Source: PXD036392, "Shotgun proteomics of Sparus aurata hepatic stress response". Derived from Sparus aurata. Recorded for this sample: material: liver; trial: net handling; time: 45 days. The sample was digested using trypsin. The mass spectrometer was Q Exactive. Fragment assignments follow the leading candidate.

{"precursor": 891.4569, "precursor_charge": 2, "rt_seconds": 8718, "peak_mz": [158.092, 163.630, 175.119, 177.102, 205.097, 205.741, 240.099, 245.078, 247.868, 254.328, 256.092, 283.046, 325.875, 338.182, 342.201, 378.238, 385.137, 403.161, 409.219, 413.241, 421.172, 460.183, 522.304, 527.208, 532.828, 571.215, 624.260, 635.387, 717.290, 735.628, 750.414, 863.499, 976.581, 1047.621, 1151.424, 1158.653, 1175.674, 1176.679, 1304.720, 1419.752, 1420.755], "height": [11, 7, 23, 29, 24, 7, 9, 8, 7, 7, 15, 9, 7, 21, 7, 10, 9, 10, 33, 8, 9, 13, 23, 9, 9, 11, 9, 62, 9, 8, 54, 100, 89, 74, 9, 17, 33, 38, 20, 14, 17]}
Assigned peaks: 158.092 = y1-NH3+, 175.119 = y1+, 177.102 = a2+, 205.097 = b2+, 245.078 = internal DE, 338.182 = y2+, 342.201 = internal IID, 409.219 = y3+, 413.241 = internal AIID, 421.172 = internal FGTD, 460.183 = b5-H2O+, 522.304 = y4+, 635.387 = y5+, 717.290 = b7-H2O+, 750.414 = y6+, 863.499 = y7+, 976.581 = y8+, 1047.621 = y9+, 1158.653 = y10-NH3+, 1175.674 = y10+, 1176.679 = y10+ isotope, 1304.720 = y11+, 1419.752 = y12+, 1420.755 = y12+ isotope
Interpretation: GFGTDEQAIIDILAYR, almost certain, 99%
Modifications: none; Chemical formula: C80H124N20O26; Precursor mass error: -0.2 ppm; Matched intensity: 83%